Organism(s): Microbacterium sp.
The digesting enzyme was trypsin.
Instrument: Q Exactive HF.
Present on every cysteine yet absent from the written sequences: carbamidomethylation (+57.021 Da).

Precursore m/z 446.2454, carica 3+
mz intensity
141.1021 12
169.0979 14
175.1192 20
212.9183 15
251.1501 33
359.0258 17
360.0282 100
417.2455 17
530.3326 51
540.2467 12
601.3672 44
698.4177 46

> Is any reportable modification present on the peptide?
No reportable modification.

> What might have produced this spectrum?
LHSDSVPALLER
Certainty: 99%
Competing matches: -

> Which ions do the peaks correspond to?
y4 530.33, y6 698.42, y5 601.37, b2 251.15, y1 175.12, y3 417.25, int(PA) 169.10, int(PA-CO) 141.10, b5 540.25

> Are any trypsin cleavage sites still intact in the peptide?
No site was missed.